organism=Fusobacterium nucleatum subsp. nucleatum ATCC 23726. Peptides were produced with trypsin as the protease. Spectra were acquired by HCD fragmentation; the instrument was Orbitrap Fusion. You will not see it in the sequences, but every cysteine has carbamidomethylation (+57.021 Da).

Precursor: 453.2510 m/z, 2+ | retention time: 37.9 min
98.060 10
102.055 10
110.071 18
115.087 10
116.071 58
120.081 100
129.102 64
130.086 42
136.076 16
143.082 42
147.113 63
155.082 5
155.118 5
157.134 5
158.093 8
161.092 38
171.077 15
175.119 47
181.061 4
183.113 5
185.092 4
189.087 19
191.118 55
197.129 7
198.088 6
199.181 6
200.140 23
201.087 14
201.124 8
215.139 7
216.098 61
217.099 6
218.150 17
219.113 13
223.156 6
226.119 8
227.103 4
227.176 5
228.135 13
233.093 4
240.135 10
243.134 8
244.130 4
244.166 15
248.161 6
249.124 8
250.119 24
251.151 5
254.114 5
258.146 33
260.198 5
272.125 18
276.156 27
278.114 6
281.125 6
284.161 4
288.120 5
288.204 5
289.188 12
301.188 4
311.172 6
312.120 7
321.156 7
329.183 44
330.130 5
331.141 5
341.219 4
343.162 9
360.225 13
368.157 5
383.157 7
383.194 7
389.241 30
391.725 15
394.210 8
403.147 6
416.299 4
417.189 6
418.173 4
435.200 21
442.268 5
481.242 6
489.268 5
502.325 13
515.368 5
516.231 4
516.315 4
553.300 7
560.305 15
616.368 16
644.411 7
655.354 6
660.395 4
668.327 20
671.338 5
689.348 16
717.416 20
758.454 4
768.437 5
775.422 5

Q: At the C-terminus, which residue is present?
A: Lysine, i.e. K.

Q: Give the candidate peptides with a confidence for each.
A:
1) STTNIIEK (confident)

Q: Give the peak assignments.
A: y_1-H2O = 129.102; y_1 = 147.113; internal TNI = 329.183; y_1-NH3 = 130.086; a_2 = 161.092; y_2-H2O = 258.146; y_3 = 389.241; y_2 = 276.156; y_6 = 717.416; b_2 = 189.087; b_3-H2O = 272.125; y_5 = 616.368; b_2-H2O = 171.077; y_4 = 502.325; immonium E = 102.055; internal TNI-H2O = 311.172; internal TNII = 442.268; internal NII = 341.219
Another precursor seems to contribute: AFEAEAAAK (2+), giving y_2 = 218.150; b_2 = 219.113; y_3 = 289.188; y_4 = 360.225; y_5 = 489.268; y_6 = 560.305; y_7 = 689.348